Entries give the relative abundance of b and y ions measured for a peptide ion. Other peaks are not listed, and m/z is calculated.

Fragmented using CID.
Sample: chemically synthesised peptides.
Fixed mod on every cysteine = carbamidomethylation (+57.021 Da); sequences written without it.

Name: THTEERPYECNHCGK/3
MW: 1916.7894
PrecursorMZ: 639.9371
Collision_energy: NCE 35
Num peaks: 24
204.13 1 y2
239.11 20 b2
251.12 1 y4++
340.16 1 b3
364.16 5 y3
377.68 1 b6++
388.15 1 y6++
452.67 1 y7++
469.20 2 b4
501.22 1 y4
507.74 5 b8++
534.21 1 y8++
582.73 3 y9++
598.25 5 b5
615.27 2 y5
725.30 9 y11++
754.35 2 b6
775.30 1 y6
777.82 7 b12++
840.35 100 y13++
886.35 1 b14++
904.34 1 y7
1164.46 1 y9
1303.54 1 b10

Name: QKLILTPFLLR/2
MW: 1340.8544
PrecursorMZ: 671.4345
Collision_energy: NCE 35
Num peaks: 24
257.16 4 b2
288.20 3 y2
323.21 1 y5++
370.24 19 b3
401.29 3 y3
430.27 1 y7++
471.29 1 b8++
483.33 15 b4
543.36 2 y9++
548.36 2 y4
584.38 1 b10++
596.41 10 b5
607.41 6 y10++
645.41 60 y5
697.46 6 b6
746.46 78 y6
794.51 1 b7
859.54 100 y7
941.58 1 b8
972.62 58 y8
1054.67 2 b9
1085.71 67 y9
1167.75 3 b10
1213.80 1 y10

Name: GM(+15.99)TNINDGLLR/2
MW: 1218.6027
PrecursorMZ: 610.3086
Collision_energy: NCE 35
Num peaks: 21
175.12 4 y1
205.06 15 b2
288.20 27 y2
306.11 10 b3
344.19 1 y6++
401.29 5 y3
420.15 6 b4
457.76 1 y8++
458.31 27 y4
508.28 15 y9++
533.24 31 b5
573.34 24 y5
647.28 5 b6
687.38 100 y6
762.31 10 b7
800.46 32 y7
819.33 1 b8
914.51 37 y8
932.41 10 b9
1015.55 59 y9
1045.50 10 b10

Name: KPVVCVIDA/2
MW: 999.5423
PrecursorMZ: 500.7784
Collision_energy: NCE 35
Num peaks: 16
205.08 37 y2
226.15 3 b2
318.17 10 y3
325.22 7 b3
342.20 3 b6++
398.74 17 b7++
417.23 2 y4
424.29 26 b4
456.25 100 b8++
577.27 15 y5
584.32 4 b5
676.33 4 y6
683.39 29 b6
775.40 2 y7
796.47 86 b7
911.50 9 b8

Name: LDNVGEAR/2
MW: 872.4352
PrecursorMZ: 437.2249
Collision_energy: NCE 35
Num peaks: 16
175.12 53 y1
229.12 30 b2
246.16 50 y2
266.15 2 y5++
323.17 15 y6++
343.16 33 b3
375.20 17 y3
380.68 19 y7++
432.22 100 y4
442.23 4 b4
499.25 9 b5
531.29 19 y5
628.29 17 b6
645.33 64 y6
699.33 40 b7
760.36 8 y7

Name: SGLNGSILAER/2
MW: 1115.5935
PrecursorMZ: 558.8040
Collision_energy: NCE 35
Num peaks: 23
175.12 8 y1
258.14 25 b3
301.19 1 y5++
304.16 32 y2
372.19 28 b4
373.21 5 y7++
375.20 77 y3
429.21 9 b5
430.24 7 y8++
486.78 35 y9++
488.28 92 y4
515.29 5 y10++
516.24 9 b6
601.37 57 y5
629.33 15 b7
688.40 39 y6
742.41 21 b8
745.42 91 y7
813.45 12 b9
859.46 100 y8
942.49 8 b10
972.55 3 y9
1029.57 1 y10

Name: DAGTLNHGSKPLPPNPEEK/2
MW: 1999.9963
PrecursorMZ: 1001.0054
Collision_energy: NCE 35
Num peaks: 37
345.14 1 b4
405.20 1 y3
427.19 1 b9++
502.25 13 y4
572.27 1 b6
596.31 1 b12++
616.29 4 y5
618.34 1 y11++
646.85 1 y12++
693.36 1 b14++
709.33 13 b7
713.35 7 y6
715.38 5 y13++
750.38 3 b15++
766.35 6 b8
772.40 3 y14++
810.40 100 y7
853.38 8 b9
863.43 18 b17++
879.46 2 y16++
907.97 14 y17++
923.48 1 y8
943.49 65 y18++
981.47 18 b10
1020.54 29 y9
1078.53 1 b11
1148.63 5 y10
1191.61 68 b12
1235.66 4 y11
1288.66 3 b13
1292.68 25 y12
1385.72 3 b14
1429.74 8 y13
1499.76 18 b15
1596.81 1 b16
1725.86 1 b17
1854.90 1 b18

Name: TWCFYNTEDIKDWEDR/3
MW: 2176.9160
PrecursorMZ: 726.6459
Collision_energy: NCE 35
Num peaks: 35
288.13 7 b2
290.15 1 y2
303.14 1 y4++
360.65 1 y5++
419.19 1 y3
424.70 1 y6++
448.16 2 b3
481.24 2 y7++
538.75 2 y8++
595.23 2 b4
603.28 1 y9++
605.27 2 y4
653.80 1 y10++
710.82 5 y11++
720.29 3 y5
729.82 1 b11++
758.30 1 b5
787.34 1 b12++
792.35 10 y12++
848.39 3 y6
865.89 29 y13++
872.34 1 b6
880.37 1 b13++
945.90 100 y14++
961.47 1 y7
1002.41 1 b15++
1038.94 1 y15++
1076.50 1 y8
1102.43 1 b8
1205.54 1 y9
1217.46 1 b9
1306.59 1 y10
1330.54 1 b10
1420.63 1 y11
1583.70 1 y12